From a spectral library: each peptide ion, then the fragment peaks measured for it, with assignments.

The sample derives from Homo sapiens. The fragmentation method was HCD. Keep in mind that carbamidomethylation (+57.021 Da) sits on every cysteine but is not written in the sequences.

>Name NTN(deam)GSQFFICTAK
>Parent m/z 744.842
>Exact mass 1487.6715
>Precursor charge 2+
Product m/z | intensity | annotation
----- | ----- | -----
110.07 | 1740 | 
120.08 | 1552 | imm(F)
129.07 | 1594 | 
129.10 | 1354 | y1-H2O
130.09 | 1359 | y1-NH3
136.08 | 1274 | 
143.08 | 4346 | 
145.06 | 1416 | internal GS
147.11 | 2106 | y1
171.08 | 3760 | 
188.10 | 9028 | a2
198.09 | 956 | b2-H2O
216.10 | 5884 | b2
218.15 | 2502 | y2
229.12 | 1539 | 
230.08 | 1109 | 
279.13 | 1748 | 
319.20 | 3130 | y3
342.20 | 1066 | 
343.12 | 652 | 
370.14 | 1359 | b4-H2O
371.12 | 614 | b4-NH3
388.15 | 1085 | b4
479.23 | 9106 | y4
498.75 | 643 | y8-H2O²⁺
592.31 | 5747 | y5
687.82 | 1692 | y12²⁺
713.32 | 1204 | 
735.84 | 1451 | precursor-H2O²⁺
739.38 | 8223 | y6
886.45 | 10000 | y7
921.44 | 1471 | 
997.48 | 1835 | y8-NH3
1014.50 | 2634 | y8
1049.50 | 597 | 
1101.54 | 3752 | y9
1148.59 | 1047 | 
1158.56 | 2986 | y10
1273.59 | 9150 | y11
1384.62 | 825 | 
P(correct): 99%